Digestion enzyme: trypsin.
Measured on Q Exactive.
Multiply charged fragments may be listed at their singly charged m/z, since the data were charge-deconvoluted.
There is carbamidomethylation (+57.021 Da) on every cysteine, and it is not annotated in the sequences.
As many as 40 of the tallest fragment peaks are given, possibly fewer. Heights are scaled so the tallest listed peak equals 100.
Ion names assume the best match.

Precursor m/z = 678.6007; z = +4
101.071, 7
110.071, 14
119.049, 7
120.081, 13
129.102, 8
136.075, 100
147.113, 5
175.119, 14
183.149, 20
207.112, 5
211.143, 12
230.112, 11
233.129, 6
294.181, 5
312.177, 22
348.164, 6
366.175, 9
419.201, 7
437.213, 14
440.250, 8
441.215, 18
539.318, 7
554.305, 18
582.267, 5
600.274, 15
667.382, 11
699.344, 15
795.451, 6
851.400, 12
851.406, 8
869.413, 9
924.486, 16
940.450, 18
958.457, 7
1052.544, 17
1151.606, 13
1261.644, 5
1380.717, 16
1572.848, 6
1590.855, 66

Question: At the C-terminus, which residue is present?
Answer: Arginine (R).

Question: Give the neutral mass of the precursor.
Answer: From (m/z − 1.00728) × 4 we get 2710.374 Da.

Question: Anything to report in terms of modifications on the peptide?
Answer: None to report.

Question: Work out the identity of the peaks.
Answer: 101.071 is imm. Q, 110.071 is imm. H, 136.075 is imm. Y, 175.119 is y1, 183.149 is internal PL-CO, 211.143 is internal PL, 230.112 is internal TQ, 312.177 is y2, 348.164 is b3-H2O, 366.175 is b3, 419.201 is b4-H2O, 437.213 is b4, 440.250 is internal PLTQ, 441.215 is y3, 539.318 is internal PLTQV, 554.305 is y4, 582.267 is b5-H2O, 600.274 is b5, 667.382 is y5, 699.344 is b6, 795.451 is y6, 869.413 is b8-H2O, 924.486 is y7, 940.450 is b9-H2O, 958.457 is b9, 1052.544 is y8, 1151.606 is y9, 1261.644 is y10-H2O, 1380.717 is y11, 1572.848 is y13-H2O, 1590.855 is y13

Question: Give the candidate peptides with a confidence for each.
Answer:
* EVHAYVTSAYPLTQVQEQLIEHR (0.99)

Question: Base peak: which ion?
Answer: The peak at m/z 136.075 comes from imm. Y, that is, the immonium ion of tyrosine.

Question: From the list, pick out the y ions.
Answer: y1, y2, y3, y4, y5, y6, y7, y8, y9, y11 and y13.

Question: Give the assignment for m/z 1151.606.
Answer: The peak at m/z 1151.606 is assigned to y9, which represents the last 9 residues (VQEQLIEHR), charge 1+.

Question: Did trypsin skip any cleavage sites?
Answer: Missed cleavages: none.